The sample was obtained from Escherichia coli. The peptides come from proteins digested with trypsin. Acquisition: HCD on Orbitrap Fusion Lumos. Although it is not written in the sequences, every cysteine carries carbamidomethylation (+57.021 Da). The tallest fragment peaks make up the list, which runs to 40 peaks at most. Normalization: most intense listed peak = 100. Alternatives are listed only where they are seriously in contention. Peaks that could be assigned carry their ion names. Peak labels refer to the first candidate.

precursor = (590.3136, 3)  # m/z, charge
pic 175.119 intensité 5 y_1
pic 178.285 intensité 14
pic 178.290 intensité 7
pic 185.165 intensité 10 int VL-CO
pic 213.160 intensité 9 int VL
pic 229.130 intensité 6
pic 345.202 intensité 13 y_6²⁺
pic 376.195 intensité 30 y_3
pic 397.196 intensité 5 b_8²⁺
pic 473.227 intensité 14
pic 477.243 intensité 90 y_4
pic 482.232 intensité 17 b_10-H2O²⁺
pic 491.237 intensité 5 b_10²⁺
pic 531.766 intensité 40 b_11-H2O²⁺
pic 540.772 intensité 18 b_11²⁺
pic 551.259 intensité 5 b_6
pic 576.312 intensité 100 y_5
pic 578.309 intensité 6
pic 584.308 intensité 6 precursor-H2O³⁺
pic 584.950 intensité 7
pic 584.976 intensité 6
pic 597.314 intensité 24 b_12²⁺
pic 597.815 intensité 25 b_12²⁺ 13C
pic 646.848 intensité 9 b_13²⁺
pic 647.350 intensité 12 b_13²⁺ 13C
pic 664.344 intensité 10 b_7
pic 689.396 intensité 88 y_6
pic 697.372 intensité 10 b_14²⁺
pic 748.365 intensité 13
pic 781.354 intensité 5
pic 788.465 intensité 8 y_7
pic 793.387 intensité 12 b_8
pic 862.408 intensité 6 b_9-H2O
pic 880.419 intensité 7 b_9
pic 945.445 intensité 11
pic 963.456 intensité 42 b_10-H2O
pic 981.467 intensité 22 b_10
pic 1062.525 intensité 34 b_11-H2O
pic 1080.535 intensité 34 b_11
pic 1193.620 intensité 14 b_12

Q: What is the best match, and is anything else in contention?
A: DGGIHAIESTVLVTSNR
Conf.: firm

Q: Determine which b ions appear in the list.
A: b6, b7, b8, b9, b10, b11, b12, b13 and b14.

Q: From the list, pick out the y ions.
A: y1, y3, y4, y5, y6 and y7.

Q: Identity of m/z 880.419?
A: For m/z 880.419, the assignment is b_9: the first 9 residues (DGGIHAIES), charge 1+.

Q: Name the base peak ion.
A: m/z 576.312 corresponds to y_5, i.e. the last 5 residues (VTSNR), charge 1+.